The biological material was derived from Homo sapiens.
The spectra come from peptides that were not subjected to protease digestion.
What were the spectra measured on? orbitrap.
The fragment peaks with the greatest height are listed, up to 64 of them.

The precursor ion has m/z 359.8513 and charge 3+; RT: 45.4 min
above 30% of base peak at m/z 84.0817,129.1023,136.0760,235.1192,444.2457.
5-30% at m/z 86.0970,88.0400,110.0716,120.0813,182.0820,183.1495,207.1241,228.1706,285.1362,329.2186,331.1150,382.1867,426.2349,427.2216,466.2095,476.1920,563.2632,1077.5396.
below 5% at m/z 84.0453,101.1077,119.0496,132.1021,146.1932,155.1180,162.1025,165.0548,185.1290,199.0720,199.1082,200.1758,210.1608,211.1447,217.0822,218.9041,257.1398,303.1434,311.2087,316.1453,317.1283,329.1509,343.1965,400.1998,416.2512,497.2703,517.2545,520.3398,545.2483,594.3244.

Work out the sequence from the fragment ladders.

In neutral form, the 3+ precursor at m/z 359.8513 has a mass of 1076.532 Da.

y series from the C-terminal end, starting value H2O + H+ (19.018):
y1 182.0820: +163.0642 = Y
y2 329.1509: +147.0689 = F
y3 466.2095: +137.0586 = H
y4 563.2632: +97.0537 = P
Last y ion to whole peptide (MH+): 514.28 = a stretch of undetermined residues

The b-ion series, read from the N-terminus, with a start of 1.007 (one proton):
b2 228.1706: +227.1633 = a mass that would fit K + V
b3 329.2186: +101.0480 = T
b4 444.2457: +115.0271 = D

b 444.2457 plus y 563.2632 differs from the neutral mass plus two protons by 71.04 = A

So far the sequence reads <227.1633>TDAPHFY, with masses in place of the unread parts.

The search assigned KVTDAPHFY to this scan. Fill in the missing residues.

KV accounts for the 227.1633 gap (calc. 227.163).
Calculated mass 1076.529 Da; observed 1076.532 Da.

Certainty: confident, 99%
Peak labels: 182.0820 (y1), 329.1509 (y2), 466.2095 (y3), 563.2632 (y4), 228.1706 (b2), 329.2186 (b3), 444.2457 (b4), 545.2483 (y4-H2O), 210.1608 (b2-H2O), 211.1447 (b2-NH3), 311.2087 (b3-H2O), 426.2349 (b4-H2O), 427.2216 (b4-NH3), 497.2703 (b5-H2O), 594.3244 (b6-H2O), 101.1077 (a1), 200.1758 (a2), 416.2512 (a4), 1077.5396 (parent), 382.1867 (internal PHF), 84.0817 (imm K-NH3), 88.0400 (imm D), 110.0716 (imm H), 120.0813 (imm F), 136.0760 (imm Y)